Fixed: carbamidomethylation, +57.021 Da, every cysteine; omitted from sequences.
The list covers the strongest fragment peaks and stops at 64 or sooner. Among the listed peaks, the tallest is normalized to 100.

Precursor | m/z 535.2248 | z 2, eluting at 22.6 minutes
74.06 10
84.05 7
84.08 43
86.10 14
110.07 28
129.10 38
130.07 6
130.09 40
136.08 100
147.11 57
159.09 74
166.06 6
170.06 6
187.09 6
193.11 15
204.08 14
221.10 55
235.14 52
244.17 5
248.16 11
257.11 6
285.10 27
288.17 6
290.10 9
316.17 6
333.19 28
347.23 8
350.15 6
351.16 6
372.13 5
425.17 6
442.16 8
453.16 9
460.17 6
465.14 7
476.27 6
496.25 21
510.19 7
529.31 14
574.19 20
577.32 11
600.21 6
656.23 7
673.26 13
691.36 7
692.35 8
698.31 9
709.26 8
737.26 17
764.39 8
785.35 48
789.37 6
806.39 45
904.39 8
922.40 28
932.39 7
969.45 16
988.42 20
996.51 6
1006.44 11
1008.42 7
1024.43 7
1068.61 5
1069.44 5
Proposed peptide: M(ox)HSSDYWK, very high
Chemical formula: C47H64N12O15S; Monoisotopic mass: 1068.4335 Da; Matched intensity: 64%; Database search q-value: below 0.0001; Source protein: Formate acetyltransferase (pflB, A0AAE6IX37); Location: 2-9; Neutral mass: 1068.435 Da; Residues whose order the peaks leave open: S4-D5
Assigned peaks: 84.08 is immonium K-NH3 | 110.07 is immonium H | 129.10 is y1-H2O | 130.09 is y1-NH3 | 136.08 is immonium Y | 147.11 is y1 | 159.09 is immonium W | 221.10 is b2-CH4SO | 257.11 is a2 | 285.10 is b2 | 290.10 is int(SSD) | 316.17 is y2-NH3 | 333.19 is y2 | 350.15 is int(YW) | 372.13 is b3 | 453.16 is b7-H2O++ | 496.25 is y3 | 510.19 is b5-CH4SO | 574.19 is b5 | 673.26 is b6-CH4SO | 698.31 is y5 | 709.26 is a6 | 737.26 is b6 | 785.35 is y6 | 904.39 is y7-H2O | 922.40 is y7 | 1069.44 is precursor

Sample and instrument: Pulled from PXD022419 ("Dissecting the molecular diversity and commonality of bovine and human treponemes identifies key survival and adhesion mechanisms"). The sample: organism: Treponema phagedenis; material: cell pellet. Enzyme used for proteolysis: trypsin. Instrument used: Q Exactive.